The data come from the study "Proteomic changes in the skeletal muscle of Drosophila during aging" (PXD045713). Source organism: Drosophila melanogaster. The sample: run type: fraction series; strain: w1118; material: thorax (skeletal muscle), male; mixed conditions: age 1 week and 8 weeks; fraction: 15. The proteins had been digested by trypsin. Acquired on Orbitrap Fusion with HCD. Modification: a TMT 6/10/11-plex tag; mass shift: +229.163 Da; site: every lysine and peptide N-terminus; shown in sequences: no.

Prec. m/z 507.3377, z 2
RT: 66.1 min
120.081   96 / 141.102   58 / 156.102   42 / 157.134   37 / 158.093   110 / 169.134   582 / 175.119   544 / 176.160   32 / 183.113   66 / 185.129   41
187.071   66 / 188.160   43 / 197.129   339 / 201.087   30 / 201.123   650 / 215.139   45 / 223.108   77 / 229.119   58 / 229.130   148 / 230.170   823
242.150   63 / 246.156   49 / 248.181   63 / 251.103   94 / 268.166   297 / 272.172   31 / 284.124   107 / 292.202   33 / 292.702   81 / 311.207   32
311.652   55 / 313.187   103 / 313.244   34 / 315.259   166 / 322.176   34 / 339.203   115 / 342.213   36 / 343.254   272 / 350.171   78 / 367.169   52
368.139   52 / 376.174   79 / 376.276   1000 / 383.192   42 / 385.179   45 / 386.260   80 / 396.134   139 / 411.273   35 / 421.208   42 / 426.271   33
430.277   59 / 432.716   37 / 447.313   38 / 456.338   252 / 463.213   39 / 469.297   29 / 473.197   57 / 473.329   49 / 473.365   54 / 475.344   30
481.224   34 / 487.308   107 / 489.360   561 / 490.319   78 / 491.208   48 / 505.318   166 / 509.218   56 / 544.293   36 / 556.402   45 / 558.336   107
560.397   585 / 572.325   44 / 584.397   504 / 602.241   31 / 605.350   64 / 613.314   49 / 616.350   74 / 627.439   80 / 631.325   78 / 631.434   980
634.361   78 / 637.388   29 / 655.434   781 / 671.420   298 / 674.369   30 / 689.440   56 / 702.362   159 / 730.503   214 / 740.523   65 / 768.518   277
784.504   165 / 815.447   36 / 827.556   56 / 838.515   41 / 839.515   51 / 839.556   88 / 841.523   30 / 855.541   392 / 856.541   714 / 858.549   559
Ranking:
* LLQAIAR | 99%
Molecular formula: C43[13C]4H85N12[15N]O11 | Calculated monoisotopic mass: 1012.6596 Da | Mass error: +1.2 ppm | Matched intensity: 31% | Bond coverage: 6 of 6 | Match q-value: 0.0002 | Protein match: Kazachoc, isoform G (kcc, A0A0B4LGD3) | Location: 489-495 | Protein's organism: Drosophila melanogaster | Neutral mass: 1012.661 Da | Residues the ladder does not order: none
Fragment annotation: 158.093 = y1-NH3, 175.119 = y1, 229.130 = y2-NH3, 230.170 = cleaved tag, 246.156 = y2, 313.187 = int(LQA), 315.259 = a1, 342.213 = y3-NH3, 343.254 = b1, 426.271 = int(LQAI), 430.277 = y4, 456.338 = b2, 556.402 = a3, 558.336 = y5, 584.397 = b3, 627.439 = a4, 655.434 = b4, 671.420 = y6, 740.523 = a5, 768.518 = b5, 839.556 = b6